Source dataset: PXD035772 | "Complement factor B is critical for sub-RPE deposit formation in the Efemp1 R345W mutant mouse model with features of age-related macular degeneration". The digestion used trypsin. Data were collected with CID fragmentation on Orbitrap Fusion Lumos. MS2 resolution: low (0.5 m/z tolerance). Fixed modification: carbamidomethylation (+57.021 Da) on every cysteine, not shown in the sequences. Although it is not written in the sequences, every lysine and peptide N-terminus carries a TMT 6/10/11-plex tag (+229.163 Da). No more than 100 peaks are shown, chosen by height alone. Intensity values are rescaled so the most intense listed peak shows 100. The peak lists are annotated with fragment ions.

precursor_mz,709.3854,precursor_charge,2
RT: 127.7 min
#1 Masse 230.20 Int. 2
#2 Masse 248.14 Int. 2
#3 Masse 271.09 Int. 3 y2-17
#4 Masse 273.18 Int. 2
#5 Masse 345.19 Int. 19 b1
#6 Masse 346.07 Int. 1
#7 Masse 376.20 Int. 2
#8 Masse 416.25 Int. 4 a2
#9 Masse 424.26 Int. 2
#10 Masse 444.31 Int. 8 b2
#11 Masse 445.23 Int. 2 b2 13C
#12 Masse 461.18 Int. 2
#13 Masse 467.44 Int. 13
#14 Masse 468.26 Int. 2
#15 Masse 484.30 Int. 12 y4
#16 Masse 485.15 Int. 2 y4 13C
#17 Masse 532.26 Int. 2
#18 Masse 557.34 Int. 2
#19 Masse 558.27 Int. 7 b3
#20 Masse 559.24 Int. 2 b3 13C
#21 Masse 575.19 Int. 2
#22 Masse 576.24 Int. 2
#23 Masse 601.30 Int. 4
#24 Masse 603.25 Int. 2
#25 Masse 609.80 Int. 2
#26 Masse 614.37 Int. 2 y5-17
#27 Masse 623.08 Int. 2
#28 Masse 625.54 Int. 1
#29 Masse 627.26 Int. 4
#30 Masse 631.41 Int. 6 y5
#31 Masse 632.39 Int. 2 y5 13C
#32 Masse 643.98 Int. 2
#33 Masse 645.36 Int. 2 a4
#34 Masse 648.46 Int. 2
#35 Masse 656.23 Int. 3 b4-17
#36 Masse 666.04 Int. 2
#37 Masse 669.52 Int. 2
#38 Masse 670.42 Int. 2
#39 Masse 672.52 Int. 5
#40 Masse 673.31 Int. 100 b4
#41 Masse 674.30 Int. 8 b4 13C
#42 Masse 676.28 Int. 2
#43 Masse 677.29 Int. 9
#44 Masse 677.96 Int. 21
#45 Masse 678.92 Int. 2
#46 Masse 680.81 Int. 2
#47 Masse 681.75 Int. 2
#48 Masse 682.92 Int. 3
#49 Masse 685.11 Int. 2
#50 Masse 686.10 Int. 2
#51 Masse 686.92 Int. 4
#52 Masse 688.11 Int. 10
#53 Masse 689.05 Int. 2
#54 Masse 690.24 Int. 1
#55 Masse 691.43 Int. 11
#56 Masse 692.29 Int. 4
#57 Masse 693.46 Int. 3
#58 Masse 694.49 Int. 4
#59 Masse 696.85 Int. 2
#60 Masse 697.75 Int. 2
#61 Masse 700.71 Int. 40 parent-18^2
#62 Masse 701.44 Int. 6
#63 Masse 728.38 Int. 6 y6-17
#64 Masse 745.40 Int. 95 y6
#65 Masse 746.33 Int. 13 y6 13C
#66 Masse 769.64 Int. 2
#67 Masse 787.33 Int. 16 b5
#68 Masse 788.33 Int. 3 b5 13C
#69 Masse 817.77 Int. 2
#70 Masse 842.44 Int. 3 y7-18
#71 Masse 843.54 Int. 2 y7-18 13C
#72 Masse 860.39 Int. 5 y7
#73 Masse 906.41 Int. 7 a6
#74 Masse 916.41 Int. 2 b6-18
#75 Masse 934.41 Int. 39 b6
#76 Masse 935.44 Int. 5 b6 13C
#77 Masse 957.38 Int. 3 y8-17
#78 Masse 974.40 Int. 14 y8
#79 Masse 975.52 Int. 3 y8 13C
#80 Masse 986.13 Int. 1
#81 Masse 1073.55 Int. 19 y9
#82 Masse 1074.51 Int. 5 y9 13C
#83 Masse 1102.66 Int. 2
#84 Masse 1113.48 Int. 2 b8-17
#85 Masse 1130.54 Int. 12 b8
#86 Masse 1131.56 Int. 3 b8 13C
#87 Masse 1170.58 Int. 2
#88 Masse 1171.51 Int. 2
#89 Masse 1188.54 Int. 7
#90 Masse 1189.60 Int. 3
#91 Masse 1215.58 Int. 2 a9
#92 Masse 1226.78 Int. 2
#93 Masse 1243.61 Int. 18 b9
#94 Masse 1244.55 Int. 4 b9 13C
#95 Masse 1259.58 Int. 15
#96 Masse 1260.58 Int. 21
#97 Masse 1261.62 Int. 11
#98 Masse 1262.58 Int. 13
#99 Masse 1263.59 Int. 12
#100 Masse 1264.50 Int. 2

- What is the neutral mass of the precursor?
  1416.756 Da, i.e. (m/z − 1.00728) × 2.

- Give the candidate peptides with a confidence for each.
  DVNDNFPVLR
Chance of being right: 99%

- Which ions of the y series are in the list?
  y4, y5, y6, y7, y8 and y9.

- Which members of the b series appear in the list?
  b1, b2, b3, b4, b5, b6, b8 and b9.

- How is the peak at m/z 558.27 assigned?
  The annotation at m/z 558.27 is b3, which stands for the first 3 residues (DVN), charge 1+.